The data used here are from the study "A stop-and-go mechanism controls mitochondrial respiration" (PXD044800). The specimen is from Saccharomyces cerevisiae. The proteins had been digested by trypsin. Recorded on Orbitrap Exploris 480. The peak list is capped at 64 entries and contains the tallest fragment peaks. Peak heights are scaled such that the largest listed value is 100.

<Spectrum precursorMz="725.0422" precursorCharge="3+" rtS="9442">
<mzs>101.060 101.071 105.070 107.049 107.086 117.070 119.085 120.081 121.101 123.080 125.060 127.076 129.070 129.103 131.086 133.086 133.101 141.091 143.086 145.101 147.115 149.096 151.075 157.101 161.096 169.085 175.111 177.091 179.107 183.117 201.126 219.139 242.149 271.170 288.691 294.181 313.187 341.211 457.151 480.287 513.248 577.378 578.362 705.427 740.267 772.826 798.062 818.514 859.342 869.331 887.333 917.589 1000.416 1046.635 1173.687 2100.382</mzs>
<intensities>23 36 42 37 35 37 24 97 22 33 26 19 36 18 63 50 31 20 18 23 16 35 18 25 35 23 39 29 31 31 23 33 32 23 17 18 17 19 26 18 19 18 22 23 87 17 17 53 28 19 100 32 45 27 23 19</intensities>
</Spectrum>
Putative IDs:
1. [Formyl]-HGM[Oxidation]SPDAFIQQVIQLAVFK (confidence 75%)
2. HGM[Oxidation]S[Formyl]PDAFIQQVIQLAVFK (confidence 5%)
Observed mass: 2172.105 Da
Explained peaks (best match): 101.071 [imm Q] | 120.081 [imm F] | 129.103 [y1-H2O] | 147.115 [y1] | 294.181 [y2] | 313.187 [int(QLA)] | 457.151 [b4] | 577.378 [y5] | 705.427 [y6] | 740.267 [b7] | 818.514 [y7] | 859.342 [a8] | 869.331 [b8-H2O] | 887.333 [b8] | 917.589 [y8] | 1000.416 [b9] | 1173.687 [y10]